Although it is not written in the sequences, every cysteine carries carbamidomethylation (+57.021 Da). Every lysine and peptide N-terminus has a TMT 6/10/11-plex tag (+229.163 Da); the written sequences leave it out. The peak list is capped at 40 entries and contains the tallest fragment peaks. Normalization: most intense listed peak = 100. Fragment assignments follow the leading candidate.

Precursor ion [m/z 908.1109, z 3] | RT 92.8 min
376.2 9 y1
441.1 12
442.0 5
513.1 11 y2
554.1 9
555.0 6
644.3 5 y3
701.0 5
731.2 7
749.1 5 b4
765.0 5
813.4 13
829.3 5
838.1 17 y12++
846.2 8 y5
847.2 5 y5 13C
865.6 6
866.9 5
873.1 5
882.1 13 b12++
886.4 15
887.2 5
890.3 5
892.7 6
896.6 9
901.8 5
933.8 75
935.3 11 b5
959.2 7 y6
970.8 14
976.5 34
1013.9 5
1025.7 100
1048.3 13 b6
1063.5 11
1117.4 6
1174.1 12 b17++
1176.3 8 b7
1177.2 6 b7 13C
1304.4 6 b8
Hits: {"EFENWLQQSENELDSMHK": "99%"}
Modified residues: only the fixed ones
Elemental formula: C113[13C]8H182N28[15N]2O39S
Error: -0.1 ppm
Matched intensity: 27%
Protein: Microtubule-actin cross-linking factor 1, isoforms 1/2/3/4 (Macf1, Q9QXZ0)
Protein positions: 3855-3872
Species: Mus musculus

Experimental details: Sample source (organism): Mus musculus. The protease used was trypsin. Fragmentation used: CID. Low-resolution MS/MS; allow 0.5 m/z on fragment masses.